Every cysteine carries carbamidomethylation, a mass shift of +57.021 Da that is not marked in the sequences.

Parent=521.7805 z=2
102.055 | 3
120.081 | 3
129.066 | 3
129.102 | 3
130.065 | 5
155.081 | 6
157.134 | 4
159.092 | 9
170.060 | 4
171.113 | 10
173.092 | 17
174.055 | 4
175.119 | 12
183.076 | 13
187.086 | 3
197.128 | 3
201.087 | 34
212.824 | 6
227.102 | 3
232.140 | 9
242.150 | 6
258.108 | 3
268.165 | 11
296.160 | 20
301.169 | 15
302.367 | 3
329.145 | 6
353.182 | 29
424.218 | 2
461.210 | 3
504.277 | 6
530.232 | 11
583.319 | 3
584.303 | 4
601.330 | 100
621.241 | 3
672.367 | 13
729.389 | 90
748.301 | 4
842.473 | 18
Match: EAIGAPSLER 99%
Modified residues: none
Elemental formula: C44H75N13O16
Observed mass: 1041.546 Da
Order not fixed by the main ion series: E1-A2, S7-E9
Fragment matches: 175.119: y(1) +R, 504.277: y(4) +SLE, 601.330: y(5) +P, 301.169: y(5)^2, 672.367: y(6) +A, 729.389: y(7) +G, 842.473: y(8) +I, 201.087: b(2) +EA, 583.319: y(5)-H2O, 584.303: y(5)-NH3, 183.076: b(2)-H2O, 296.160: b(3)-H2O, 353.182: b(4)-H2O, 424.218: b(5)-H2O, 102.055: a(1), 173.092: a(2), 129.066: internal-GA, 171.113: internal-IG, 242.150: internal-AIG

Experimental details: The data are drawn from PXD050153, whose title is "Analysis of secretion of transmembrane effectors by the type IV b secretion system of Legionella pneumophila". Species sampled: Legionella pneumophila. Proteins were cut into peptides with trypsin. Acquisition details: instrument Q Exactive, fragmentation HCD.